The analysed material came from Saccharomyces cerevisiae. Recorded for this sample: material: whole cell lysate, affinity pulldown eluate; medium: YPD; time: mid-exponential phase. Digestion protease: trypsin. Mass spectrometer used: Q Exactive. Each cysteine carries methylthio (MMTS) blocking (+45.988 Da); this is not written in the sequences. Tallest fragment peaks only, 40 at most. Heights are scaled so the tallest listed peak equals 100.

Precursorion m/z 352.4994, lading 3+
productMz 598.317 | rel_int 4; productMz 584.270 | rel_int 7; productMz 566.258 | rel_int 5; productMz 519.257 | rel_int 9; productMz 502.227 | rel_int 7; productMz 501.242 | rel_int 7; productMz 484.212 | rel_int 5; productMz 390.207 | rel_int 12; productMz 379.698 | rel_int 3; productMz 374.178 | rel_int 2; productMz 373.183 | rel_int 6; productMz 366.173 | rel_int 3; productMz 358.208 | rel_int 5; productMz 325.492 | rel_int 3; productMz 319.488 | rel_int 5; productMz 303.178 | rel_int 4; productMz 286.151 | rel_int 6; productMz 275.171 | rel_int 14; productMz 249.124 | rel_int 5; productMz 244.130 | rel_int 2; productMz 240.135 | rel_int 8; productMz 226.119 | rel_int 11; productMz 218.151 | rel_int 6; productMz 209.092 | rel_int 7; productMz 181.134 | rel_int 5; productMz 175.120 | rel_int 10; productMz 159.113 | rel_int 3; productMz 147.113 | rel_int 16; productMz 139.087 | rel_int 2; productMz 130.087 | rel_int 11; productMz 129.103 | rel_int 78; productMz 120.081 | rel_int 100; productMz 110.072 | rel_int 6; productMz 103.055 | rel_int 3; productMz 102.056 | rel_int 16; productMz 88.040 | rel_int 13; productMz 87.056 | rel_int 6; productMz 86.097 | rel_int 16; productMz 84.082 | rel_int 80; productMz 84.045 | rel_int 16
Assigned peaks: y(1) +K at 147.113 | y(2) +A at 218.151 | y(3) +G at 275.171 | b(2) +DK at 244.130 | y(1)-H2O at 129.103 | y(1)-NH3 at 130.087 | y(4)-CH4SO at 358.208 | b(2)-H2O at 226.119 | b(3)-H2O at 373.183 | b(3)-NH3 at 374.178 | b(4)-H2O at 502.227 | a(1) at 88.040 | internal KFEN at 519.257 | imm E-H2O at 84.045 | imm K-NH3 at 84.082 | imm N at 87.056 | imm E at 102.056 | imm F at 120.081
Candidates, best first:
- DKFENM[Oxidation]GAK [99%]
Monoisotopic mass: 1054.4753 Da
Mass error: +1.0 ppm
Share of listed intensity explained: 76%
Backbone bonds with an ion: 4 of 8
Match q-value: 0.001
Taxon: Saccharomyces cerevisiae
Precursor neutral mass: 1054.476 Da